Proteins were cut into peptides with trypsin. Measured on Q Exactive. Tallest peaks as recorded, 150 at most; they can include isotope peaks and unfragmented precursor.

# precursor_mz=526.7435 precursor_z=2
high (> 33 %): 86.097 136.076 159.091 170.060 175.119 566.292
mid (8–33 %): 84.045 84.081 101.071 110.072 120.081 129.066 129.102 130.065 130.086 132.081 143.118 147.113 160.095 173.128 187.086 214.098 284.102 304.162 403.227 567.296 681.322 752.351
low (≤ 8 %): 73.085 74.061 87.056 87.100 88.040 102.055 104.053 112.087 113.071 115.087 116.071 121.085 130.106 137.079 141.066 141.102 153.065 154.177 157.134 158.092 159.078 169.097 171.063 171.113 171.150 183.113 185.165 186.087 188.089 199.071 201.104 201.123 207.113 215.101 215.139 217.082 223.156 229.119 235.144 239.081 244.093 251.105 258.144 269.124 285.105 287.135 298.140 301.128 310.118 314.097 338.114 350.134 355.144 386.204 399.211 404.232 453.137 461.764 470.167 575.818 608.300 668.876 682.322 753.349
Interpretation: WNADYVER (confidence 99%)
Molecular formula: C47H65N13O15
Calculated mass: 1051.4723 Da
Mass error: +0.1 ppm
Intensity explained: 45%
Bonds covered: 6 of 7
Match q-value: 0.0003
Residues the ladder does not order: W1-N2
Interpreted peaks:
175.119	y1
304.162	y2
403.227	y3
566.292	y4
681.322	y5
752.351	y6
301.128	b2
158.092	y1-NH3
287.135	y2-NH3
386.204	y3-NH3
284.102	b2-NH3
355.144	b3-NH3
470.167	b4-NH3
350.134	ADY internal
84.045	imm E-H2O
87.056	imm N
88.040	imm D
102.055	imm E
112.087	imm R-NH3
136.076	imm Y
159.091	imm W
137.079	imm Y isotope
160.095	imm W isotope
285.105	b2-NH3 isotope
404.232	y3 isotope
567.296	y4 isotope
682.322	y5 isotope
753.349	y6 isotope